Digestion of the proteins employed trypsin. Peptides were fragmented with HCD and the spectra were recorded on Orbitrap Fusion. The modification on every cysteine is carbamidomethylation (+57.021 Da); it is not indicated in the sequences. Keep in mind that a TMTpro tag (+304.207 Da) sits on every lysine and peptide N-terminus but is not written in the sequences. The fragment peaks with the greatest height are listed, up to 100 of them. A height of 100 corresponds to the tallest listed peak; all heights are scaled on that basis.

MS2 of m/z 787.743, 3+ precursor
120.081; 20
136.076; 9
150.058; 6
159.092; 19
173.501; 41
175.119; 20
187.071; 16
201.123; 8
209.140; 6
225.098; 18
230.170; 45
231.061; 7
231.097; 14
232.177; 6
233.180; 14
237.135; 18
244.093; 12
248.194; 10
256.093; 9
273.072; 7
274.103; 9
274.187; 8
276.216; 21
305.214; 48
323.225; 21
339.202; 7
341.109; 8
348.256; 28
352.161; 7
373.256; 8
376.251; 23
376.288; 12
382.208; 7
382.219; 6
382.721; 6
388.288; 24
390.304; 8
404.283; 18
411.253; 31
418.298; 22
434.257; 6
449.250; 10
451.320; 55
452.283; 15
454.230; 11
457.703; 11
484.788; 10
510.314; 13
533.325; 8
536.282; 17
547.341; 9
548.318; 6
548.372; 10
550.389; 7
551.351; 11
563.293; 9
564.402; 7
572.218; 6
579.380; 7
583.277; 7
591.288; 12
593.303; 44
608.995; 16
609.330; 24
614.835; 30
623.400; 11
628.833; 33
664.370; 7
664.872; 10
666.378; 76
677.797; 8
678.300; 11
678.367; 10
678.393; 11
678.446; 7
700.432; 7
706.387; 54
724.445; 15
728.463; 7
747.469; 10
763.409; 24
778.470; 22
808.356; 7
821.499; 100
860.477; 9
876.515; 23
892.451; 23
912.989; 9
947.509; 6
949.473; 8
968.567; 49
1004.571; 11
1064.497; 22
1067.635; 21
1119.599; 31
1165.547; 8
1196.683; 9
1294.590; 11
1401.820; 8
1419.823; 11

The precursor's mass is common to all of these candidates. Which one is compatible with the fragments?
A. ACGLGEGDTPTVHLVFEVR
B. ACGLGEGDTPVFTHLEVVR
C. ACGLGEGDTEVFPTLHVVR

ACGLGEGDTEVFPTLHVVR, listed as C. Matched fragment ions of the b and y series: 12 for A, 13 for B and 22 for C.

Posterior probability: 0.99
Annotated peaks: F immonium = 120.08, y1 = 175.12, internal GEG = 244.09, internal GDT-H2O = 256.09, internal GDT = 274.10, y2 = 274.19, whole tag = 305.21, a1 = 348.26, y3 = 373.26, b1 = 376.25, y7++ = 411.25, internal PTLH = 449.25, y8++ = 484.79, y4 = 510.31, b2 = 536.28, internal PTLHV = 548.32, b3 = 593.30, y5 = 623.40, a4 = 678.39, b4 = 706.39, y6 = 724.45, b5 = 763.41, y7 = 821.50, b6 = 892.45, b7 = 949.47, y8 = 968.57, b8 = 1064.50, y9 = 1067.64, b9 = 1165.55, y10 = 1196.68, b10 = 1294.59